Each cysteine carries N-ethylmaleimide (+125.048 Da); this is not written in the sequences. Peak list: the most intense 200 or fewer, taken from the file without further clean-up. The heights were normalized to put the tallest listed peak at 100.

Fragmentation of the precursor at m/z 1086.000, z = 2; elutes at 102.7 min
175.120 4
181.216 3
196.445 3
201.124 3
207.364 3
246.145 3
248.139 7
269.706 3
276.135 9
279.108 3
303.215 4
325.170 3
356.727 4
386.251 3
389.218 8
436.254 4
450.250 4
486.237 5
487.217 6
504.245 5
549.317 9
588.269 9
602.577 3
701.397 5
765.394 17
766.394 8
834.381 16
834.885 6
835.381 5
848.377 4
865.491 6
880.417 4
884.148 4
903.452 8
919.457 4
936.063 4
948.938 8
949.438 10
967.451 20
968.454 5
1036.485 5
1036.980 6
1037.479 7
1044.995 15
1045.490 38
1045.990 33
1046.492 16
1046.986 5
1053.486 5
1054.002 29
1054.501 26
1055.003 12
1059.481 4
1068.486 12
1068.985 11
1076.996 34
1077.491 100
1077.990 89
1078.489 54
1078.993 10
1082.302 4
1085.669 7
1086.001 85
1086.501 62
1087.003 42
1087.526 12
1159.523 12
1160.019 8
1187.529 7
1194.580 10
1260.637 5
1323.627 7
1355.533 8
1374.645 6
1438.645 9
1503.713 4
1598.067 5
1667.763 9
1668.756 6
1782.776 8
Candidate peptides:
1) QFLDTQDENISDSEVM[Oxidation]RK (prob. 0.99)
Calculated monoisotopic mass: 2169.9848 Da
Explained intensity: 74%
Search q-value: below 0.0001
Organism: Drosophila melanogaster
Ion assignments: int. IS (201.12), a2 (248.14), b2 (276.14), y2 (303.22), y3-CH4SO (386.25), b3 (389.22), y3 (450.25), b4-H2O (486.24), b4-NH3 (487.22), b4 (504.25), y4 (549.32), b5-NH3 (588.27), y6-CH4SO (701.40), y6 (765.39), y6 iso1 (766.39), y14++ (834.38), y14++ iso1 (834.89), y14++ iso2 (835.38), b7 (848.38), y7 (880.42), y8-CH4SO (903.45), y8-H2O (949.44), y8 (967.45), y8 iso1 (968.45), precursor-CH4SO++ (1054.00), precursor-CH4SO++ iso1 (1054.50), precursor-CH4SO++ iso2 (1055.00), precursor-H2O++ (1077.00), precursor-NH3++ (1077.49), precursor-NH3++ iso1 (1077.99), precursor-NH3++ iso2 (1078.49), precursor-NH3++ iso3 (1078.99), precursor++ (1086.00), precursor++ iso1 (1086.50), precursor++ iso2 (1087.00), b10-NH3 (1187.53), y10 (1194.58), y11 (1323.63), y12-CH4SO (1374.65), y12 (1438.65), y14 (1667.76), y14 iso1 (1668.76), y15 (1782.78)

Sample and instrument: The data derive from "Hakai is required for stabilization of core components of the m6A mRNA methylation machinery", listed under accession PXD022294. Species of origin: Drosophila melanogaster. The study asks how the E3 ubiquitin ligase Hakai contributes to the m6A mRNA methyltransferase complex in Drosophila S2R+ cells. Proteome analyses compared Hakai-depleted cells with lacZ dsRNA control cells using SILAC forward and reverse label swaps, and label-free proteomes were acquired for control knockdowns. Sample details: strain: S2R+; material: cells; genotype: control knockdown (lacZ dsRNA). The proteins underwent trypsin digestion. Acquired on Q Exactive Plus with HCD.